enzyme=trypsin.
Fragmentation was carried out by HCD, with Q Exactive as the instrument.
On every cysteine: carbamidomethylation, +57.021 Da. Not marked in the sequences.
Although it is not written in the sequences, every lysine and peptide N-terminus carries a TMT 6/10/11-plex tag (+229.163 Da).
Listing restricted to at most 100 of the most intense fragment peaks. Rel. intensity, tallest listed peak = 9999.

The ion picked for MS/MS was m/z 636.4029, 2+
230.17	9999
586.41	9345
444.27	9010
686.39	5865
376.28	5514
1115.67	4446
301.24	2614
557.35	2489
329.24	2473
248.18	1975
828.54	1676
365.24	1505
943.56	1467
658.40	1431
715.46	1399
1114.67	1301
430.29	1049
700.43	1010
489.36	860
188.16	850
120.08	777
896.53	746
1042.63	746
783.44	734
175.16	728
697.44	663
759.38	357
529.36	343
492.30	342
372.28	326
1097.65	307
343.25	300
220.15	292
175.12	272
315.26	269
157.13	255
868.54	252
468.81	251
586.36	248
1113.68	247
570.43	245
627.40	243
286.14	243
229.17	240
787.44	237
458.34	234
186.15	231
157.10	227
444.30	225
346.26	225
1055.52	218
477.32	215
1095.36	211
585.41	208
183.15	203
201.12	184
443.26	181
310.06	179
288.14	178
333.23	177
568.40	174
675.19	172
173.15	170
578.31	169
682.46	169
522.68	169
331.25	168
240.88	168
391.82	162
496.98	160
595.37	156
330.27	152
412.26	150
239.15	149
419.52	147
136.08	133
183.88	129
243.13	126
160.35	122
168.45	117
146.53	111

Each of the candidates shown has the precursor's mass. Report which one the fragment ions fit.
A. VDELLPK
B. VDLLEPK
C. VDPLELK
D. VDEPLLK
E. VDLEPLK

E
Matches among the b and y ions: 8 for A, 8 for B, 8 for C, 8 for D and 12 for E.

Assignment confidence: near certain, 99%
Peaks accounted for: 230.17 -> intact tag; 243.13 -> internal-LE; 301.24 -> a1; 329.24 -> b1; 376.28 -> y1; 444.27 -> b2; 489.36 -> y2; 529.36 -> a3; 557.35 -> b3; 568.40 -> y3-H2O; 586.41 -> y3; 627.40 -> precursor-H2O++; 658.40 -> a4; 686.39 -> b4; 697.44 -> y4-H2O; 715.46 -> y4; 783.44 -> b5; 828.54 -> y5; 868.54 -> a6; 896.53 -> b6; 943.56 -> y6